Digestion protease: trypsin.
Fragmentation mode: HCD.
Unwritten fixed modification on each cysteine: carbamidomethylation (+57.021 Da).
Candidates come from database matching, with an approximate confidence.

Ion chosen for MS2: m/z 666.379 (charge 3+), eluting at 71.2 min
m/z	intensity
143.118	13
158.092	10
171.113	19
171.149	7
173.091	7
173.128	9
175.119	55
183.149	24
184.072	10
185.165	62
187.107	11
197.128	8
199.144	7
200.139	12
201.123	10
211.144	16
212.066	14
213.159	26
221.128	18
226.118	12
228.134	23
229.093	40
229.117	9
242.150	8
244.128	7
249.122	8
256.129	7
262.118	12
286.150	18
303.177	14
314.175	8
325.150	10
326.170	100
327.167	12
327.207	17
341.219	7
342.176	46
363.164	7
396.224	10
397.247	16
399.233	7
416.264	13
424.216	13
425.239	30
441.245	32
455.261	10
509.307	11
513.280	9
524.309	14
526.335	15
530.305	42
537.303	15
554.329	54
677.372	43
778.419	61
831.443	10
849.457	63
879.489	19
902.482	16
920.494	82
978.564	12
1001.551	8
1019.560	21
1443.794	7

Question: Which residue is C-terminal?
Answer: R, that is, arginine.

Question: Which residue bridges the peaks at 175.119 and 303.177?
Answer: The peaks are 128.058 apart, matching glutamine (Q) with residue mass 128.059.

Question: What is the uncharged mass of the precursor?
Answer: Computed: 1996.115 Da. Method: (m/z − 1.00728) × 3.

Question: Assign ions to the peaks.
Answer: 326.17 is int PLD; 920.49 is y8; 849.46 is y7; 185.17 is a2; 778.42 is y6; 175.12 is y1; 554.33 is b5; 342.18 is int INN; 677.37 is y5; 530.31 is y4; 229.09 is int NN; 441.25 is b4; 425.24 is int PLDV; 213.16 is b2; 183.15 is int LP-CO; 228.13 is int IN; 1019.56 is y9; 879.49 is b8; 171.11 is int VA; 221.13 is int TF-CO; 286.15 is y2-NH3; 902.48 is y8-H2O; 211.14 is int LP; 537.30 is b5-NH3; 526.34 is a5; 303.18 is y2; 524.31 is int PLDVV; 416.26 is y3; 143.12 is int VA-CO; 424.22 is b4-NH3; 978.56 is b9; 226.12 is int AAT-H2O; 262.12 is int FN; 200.14 is int IN-CO; 201.12 is int LD-CO; 158.09 is y1-NH3; 831.44 is y7-H2O; 455.26 is int INNL; 513.28 is y4-NH3; 229.12 is int LD; 249.12 is int TF; 242.15 is int LQ; 1001.55 is y9-H2O; 244.13 is int AAT; 341.22 is int VVAA; 363.16 is int TFN; 1443.79 is y13; 171.15 is int VV-CO; 199.14 is int VV; 399.23 is y3-NH3; 173.09 is int AT

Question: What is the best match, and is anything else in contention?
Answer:
  VINNLPLDVVAATFNLQR | 0.99

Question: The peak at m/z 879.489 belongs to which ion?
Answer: Ion: b8. m/z: 879.489. Corresponds to the first 8 residues (VINNLPLD), charge 1+.

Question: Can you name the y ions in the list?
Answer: y1, y2, y3, y4, y5, y6, y7, y8, y9 and y13.

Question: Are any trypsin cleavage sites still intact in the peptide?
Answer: No missed cleavages.